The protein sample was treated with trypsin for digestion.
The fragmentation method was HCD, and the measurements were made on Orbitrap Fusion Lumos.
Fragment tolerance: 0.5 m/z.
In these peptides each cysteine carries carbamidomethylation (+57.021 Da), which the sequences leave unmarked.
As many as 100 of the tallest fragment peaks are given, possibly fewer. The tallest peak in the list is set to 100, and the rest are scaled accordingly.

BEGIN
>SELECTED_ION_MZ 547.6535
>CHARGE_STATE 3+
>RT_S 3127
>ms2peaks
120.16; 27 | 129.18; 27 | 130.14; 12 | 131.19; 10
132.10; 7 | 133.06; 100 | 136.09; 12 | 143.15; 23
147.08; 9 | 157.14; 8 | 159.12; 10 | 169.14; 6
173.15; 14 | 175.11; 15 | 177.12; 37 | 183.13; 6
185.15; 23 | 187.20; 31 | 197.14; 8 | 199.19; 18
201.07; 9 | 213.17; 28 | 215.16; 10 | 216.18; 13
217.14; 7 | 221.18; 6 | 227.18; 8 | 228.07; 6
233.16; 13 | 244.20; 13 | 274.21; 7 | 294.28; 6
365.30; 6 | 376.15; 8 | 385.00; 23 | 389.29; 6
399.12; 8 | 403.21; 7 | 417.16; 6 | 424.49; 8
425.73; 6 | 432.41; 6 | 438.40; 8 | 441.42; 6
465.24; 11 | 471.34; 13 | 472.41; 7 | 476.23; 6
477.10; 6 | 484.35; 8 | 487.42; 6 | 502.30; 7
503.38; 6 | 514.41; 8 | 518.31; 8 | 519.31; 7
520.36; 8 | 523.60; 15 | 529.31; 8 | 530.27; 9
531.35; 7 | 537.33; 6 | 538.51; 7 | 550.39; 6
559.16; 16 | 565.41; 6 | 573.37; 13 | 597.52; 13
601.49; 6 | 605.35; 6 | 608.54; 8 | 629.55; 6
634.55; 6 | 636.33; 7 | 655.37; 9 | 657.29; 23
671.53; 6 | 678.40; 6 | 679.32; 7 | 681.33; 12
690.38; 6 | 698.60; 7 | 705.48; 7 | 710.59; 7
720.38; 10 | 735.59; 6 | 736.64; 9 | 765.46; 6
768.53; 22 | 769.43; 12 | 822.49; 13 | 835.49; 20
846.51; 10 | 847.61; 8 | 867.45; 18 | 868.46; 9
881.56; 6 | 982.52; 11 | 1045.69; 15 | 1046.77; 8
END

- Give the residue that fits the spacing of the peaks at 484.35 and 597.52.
  Observed difference: 113.17. Matching residue: leucine or isoleucine (L/I). Residue mass: 113.08.

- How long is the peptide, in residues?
  Residue count: 15.

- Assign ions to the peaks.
  175.11 -> y1 +R, 484.35 -> y4 +VIP, 597.52 -> y5 +L, 710.59 -> y6 +I, 424.49 -> y7^2 +H, 1045.69 -> y9 +PT, 523.60 -> y9^2, 559.16 -> y10^2 +A, 608.54 -> y11^2 +V, 657.29 -> y12^2 +P, 215.16 -> b2 +DV, 157.14 -> y1-18, 197.14 -> b2-18, 187.20 -> a2, 1046.77 -> y9 isotope

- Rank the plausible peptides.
  * DVNPVAPTHILVIPR (99%)

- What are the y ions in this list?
  y1, y4, y5, y6, y7, y9, y10, y11 and y12.

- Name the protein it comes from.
  HIT domain-containing protein (A0A913X7V2), residues 90 to 104.

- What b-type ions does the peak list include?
  b2.